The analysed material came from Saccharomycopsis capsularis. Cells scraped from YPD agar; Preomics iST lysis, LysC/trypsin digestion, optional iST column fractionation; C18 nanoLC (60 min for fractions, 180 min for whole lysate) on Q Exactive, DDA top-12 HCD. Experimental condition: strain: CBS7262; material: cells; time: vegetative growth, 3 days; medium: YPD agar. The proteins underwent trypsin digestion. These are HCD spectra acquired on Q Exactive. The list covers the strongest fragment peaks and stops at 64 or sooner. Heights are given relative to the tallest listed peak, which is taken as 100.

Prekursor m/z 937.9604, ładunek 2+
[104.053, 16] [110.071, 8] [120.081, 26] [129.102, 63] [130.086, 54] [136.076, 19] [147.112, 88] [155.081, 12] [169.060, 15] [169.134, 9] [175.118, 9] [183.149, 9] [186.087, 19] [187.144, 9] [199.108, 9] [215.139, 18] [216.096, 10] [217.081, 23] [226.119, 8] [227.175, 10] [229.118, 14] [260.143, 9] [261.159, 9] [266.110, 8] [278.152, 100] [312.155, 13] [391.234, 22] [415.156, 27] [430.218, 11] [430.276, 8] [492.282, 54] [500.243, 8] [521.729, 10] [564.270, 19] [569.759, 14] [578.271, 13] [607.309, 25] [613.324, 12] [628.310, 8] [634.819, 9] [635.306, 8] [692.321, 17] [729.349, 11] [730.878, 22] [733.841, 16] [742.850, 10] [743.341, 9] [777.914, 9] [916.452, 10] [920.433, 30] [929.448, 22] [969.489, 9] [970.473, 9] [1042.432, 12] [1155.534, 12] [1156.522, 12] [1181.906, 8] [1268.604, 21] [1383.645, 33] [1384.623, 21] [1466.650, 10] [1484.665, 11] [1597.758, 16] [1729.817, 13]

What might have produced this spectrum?
- ANNDIQDRDLIDTLMK | 0.99

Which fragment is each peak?
imm M at 104.053; y1-18 at 129.102; y1-17 at 130.086; y1 at 147.112; b2-17 at 169.060; b2 at 186.087; TL-28 internal at 187.144; TL internal at 215.139; DT internal at 217.081; LI internal at 227.175; DI internal at 229.118; y2-18 at 260.143; y2 at 278.152; y3 at 391.234; b4 at 415.156; y4 at 492.282; DRDL internal at 500.243; b9(2+) at 521.729; b10-17(2+) at 569.759; b10(2+) at 578.271; y5 at 607.309; b11(2+) at 634.819; b12(2+) at 692.321; b13-18(2+) at 733.841; b13(2+) at 742.850; prec-17(2+) at 929.448; b10 at 1155.534; b12 at 1383.645

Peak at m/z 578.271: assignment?
What appears at m/z 578.271 is b10(2+), namely the first 10 residues (ANNDIQDRDL), charge 2+.